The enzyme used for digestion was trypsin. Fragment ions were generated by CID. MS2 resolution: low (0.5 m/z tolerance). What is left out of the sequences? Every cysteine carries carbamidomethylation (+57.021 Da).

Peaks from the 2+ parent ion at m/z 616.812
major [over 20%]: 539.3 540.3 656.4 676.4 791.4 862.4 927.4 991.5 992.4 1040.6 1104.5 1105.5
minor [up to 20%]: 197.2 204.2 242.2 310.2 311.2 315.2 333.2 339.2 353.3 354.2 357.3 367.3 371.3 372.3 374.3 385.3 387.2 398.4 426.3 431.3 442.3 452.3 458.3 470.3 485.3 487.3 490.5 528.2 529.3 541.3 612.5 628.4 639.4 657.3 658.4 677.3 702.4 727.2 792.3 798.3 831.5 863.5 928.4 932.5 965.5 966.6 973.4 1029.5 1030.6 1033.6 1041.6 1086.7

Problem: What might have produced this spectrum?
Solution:
1. KIEADVPM[Oxidation]EGK | 0.99

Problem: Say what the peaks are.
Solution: 204.2 [y2], 242.2 [b2], 315.2 [y3-H2O], 333.2 [y3], 353.3 [b3-H2O], 371.3 [b3], 442.3 [b4], 487.3 [y9-H2O(2+)], 529.3 [a5], 539.3 [b5-H2O], 628.4 [a6], 656.4 [b6], 657.3 [b6+i], 676.4 [y6], 677.3 [y6+i], 791.4 [y7], 792.3 [y7+i], 862.4 [y8], 863.5 [y8+i], 973.4 [y9-H2O], 991.5 [y9], 992.4 [y9+i], 1029.5 [b9], 1030.6 [b9+i], 1104.5 [y10], 1105.5 [y10+i]

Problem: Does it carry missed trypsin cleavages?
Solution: 1, after K1.

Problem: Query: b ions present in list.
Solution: b2, b3, b4, b6 and b9.

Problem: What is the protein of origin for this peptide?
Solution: Lipoprotein (AZI86_14925, A0A150WK46, Bdellovibrio bacteriovorus), residues 235 to 245 (not unique: other genes encoding it, 1).